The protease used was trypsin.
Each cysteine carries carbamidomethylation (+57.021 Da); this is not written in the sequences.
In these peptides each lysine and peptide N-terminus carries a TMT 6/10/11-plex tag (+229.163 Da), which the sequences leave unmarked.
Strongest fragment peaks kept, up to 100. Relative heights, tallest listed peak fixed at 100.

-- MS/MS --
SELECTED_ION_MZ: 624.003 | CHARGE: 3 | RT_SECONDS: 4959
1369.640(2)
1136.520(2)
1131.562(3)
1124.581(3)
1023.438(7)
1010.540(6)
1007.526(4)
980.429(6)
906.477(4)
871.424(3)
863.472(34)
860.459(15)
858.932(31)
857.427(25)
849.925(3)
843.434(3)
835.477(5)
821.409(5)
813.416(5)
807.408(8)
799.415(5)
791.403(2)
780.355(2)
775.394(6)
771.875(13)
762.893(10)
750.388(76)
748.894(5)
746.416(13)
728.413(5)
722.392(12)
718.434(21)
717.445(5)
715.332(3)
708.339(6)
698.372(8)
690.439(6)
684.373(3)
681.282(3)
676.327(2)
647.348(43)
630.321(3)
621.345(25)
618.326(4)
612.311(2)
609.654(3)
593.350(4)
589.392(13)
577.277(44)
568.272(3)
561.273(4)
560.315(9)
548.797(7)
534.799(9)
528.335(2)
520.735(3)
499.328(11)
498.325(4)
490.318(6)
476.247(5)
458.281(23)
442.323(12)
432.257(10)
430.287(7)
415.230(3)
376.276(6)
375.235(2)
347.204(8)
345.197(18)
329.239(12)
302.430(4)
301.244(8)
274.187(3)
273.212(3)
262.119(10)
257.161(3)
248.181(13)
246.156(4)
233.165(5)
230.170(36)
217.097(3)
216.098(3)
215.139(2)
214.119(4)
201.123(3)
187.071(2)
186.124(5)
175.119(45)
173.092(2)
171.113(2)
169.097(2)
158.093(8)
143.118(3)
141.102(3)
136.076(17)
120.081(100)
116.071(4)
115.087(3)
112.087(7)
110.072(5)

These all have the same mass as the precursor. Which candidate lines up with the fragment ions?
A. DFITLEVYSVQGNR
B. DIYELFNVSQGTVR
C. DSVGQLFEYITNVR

The answer is B.

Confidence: 99%
Interpreted peaks:
112.087 → immonium R-NH3
120.081 → immonium F
136.076 → immonium Y
158.093 → y1-NH3
175.119 → y1
186.124 → int(NV-CO)
201.123 → int(TV)
214.119 → int(NV)
216.098 → int(SQ)
230.170 → tag ion
257.161 → y2-NH3
262.119 → int(FN)
274.187 → y2
345.197 → b1
375.235 → y3
415.230 → y4-NH3
430.287 → a2
432.257 → y4
458.281 → b2
560.315 → y5
593.350 → a3
618.326 → parent-NH3^3
621.345 → b3
630.321 → y6-NH3
647.348 → y6
722.392 → a4
728.413 → y7-H2O
746.416 → y7
750.388 → b4
835.477 → a5
843.434 → y8-NH3
860.459 → y8
863.472 → b5
1007.526 → y9
1010.540 → b6
1124.581 → b7